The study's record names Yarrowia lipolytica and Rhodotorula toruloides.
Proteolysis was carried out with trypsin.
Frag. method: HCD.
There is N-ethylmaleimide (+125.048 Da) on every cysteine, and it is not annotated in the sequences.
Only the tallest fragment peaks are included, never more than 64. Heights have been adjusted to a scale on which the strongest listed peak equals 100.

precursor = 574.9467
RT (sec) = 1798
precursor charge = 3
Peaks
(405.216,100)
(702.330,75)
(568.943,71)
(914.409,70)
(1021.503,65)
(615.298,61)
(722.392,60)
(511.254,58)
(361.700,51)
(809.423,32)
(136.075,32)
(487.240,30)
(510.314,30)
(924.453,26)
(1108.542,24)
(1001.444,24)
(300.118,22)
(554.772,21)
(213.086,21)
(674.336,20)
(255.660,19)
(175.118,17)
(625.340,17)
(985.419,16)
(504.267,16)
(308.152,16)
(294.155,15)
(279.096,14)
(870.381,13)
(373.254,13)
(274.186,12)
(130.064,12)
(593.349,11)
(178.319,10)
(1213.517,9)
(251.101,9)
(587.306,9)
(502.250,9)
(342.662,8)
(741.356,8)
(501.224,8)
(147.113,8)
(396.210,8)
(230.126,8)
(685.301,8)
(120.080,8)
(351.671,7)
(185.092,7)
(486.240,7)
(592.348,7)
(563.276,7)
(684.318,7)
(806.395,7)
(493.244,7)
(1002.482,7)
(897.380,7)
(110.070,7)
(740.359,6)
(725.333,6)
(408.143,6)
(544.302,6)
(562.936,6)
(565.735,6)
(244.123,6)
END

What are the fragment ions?
imm(H)	110.070
y1	175.118
internal SP	185.092
internal PD	213.086
b4^2+	244.123
y4^2+	255.660
y2	274.186
internal SPD	300.118
b5^2+	308.152
b6-H2O^2+	342.662
b6^2+	351.671
y6^2+	361.700
y3	373.254
y7-H2O^2+	396.210
y7^2+	405.216
b4	487.240
b9^2+	501.224
y9-H2O^2+	502.250
y4	510.314
y9^2+	511.254
y10^2+	554.772
precursor-H2O^3+	568.943
a5	587.306
b5	615.298
y5	625.340
a6	674.336
b6-H2O	684.318
b6-NH3	685.301
b6	702.330
y6	722.392
b13^2+	725.333
y7	809.423
b8-NH3	897.380
b8	914.409
y8	924.453
b9	1001.444
y9	1021.503
y10	1108.542
b11	1213.517

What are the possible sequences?
RGSWQSPDSPDHVVR, confident

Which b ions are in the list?
b4, b5, b6, b8, b9, b11 and b13.

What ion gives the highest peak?
It is y7^2+ at m/z 405.216: the last 7 residues (SPDHVVR), charge 2+.

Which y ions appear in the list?
y1, y2, y3, y4, y5, y6, y7, y8, y9 and y10.

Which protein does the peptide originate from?
BY PROTMAP: gi|472580502|gb|EMS18298.1| proton-dependent oligopeptide transporter, POT family [Rhodosporidium toruloides NP11] gi|647402270|emb|CDR48552.1| RHTO0S18e02608g1_1 [Rhodosporidium torulo... (FGENESH: predicted gene_4.30, A0A0K3CBZ2, Rhodotorula toruloides), residues 157 to 171.